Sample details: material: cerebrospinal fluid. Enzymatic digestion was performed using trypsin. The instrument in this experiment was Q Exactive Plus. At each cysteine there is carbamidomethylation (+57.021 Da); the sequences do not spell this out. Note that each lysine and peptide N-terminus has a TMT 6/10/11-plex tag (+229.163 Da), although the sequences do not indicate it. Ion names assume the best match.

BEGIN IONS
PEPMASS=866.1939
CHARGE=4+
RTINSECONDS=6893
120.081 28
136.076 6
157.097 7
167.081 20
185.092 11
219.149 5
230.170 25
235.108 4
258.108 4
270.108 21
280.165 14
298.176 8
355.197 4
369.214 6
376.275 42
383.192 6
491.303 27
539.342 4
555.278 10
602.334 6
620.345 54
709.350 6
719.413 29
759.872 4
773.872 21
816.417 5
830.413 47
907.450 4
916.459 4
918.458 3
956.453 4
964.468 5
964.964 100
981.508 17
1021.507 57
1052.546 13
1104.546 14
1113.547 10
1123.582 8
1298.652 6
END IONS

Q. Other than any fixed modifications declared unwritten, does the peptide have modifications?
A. No reportable modification.

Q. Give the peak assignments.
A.
b15++	964.96
b16++	1021.51
y3+	620.35
b12++	830.41
y1+	376.28
y4+	719.41
F immonium	120.08
y2+	491.30
tag ion	230.17
int. PGD	270.11
b11++	773.87
int. PS-H2O	167.08
y6+	981.51
b18-H2O++	1104.55
int. LPS-H2O	280.17
y7+	1052.55
int. PS	185.09
b18++	1113.55
int. PSLAAD	555.28
int. LPS	298.18
y8+	1123.58
int. PS-CO	157.10
y3-H2O+	602.33
int. PSLA	369.21
b22++	1298.65
b10++	709.35
int. LPGD	383.19
y13-NH3++	816.42
int. AAD	258.11
b14++	907.45
b15-NH3++	956.45
b6+	918.46

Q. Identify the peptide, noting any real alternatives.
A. SQCLAEVERDELPGDLPSLAADFVEDK - 0.99

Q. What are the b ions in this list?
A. b6, b10, b11, b12, b14, b15, b16, b18 and b22.

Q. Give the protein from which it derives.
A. Albumin (ALB, P49822), residues 311 to 337.

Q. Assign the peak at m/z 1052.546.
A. m/z 1052.546 represents y7+, namely the last 7 residues (ADFVEDK), charge 1+.